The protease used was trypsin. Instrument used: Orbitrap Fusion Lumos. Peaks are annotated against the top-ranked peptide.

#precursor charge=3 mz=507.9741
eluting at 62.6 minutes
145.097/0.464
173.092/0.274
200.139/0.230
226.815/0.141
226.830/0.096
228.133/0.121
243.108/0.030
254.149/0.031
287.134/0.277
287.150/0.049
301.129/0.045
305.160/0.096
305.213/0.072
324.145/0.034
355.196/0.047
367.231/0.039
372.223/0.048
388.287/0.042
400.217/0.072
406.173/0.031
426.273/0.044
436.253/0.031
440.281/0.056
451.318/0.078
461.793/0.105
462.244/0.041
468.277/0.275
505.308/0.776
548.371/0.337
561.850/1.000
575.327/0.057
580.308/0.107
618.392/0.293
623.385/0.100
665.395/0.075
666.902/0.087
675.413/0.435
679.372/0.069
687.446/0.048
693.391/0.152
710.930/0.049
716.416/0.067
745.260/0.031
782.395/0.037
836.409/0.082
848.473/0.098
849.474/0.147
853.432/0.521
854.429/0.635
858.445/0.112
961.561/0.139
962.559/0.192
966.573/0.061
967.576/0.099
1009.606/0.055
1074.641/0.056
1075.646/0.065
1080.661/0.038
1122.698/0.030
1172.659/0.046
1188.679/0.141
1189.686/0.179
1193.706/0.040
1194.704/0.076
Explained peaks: 451.318 y1 +K(+304.21), 548.371 y2 +P, 426.273 y4^2 +FR, 461.793 y5^2 +A, 1009.606 y6 +S, 505.308 y6^2, 1122.698 y7 +I, 561.850 y7^2, 618.392 y8^2 +I, 675.413 y9^2 +N, 710.930 y10^2 +A, 173.092 b2 +TA, 287.134 b3 +N, 400.217 b4 +I, 687.446 y3-NH3, 666.902 y9-NH3^2, 145.097 a2, 372.223 a4, 200.139 NI-CO internal, 228.133 NI internal, 462.244 SAFR internal, 305.213 cleaved tag
Candidate sequences: {"TANIISAFRPK(+304.21)": "99%"}
Formula: C63[13C]7H117N17[15N]2O18 | Mass error: +0.3 ppm | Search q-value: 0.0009 | Organism: Bdellovibrio bacteriovorus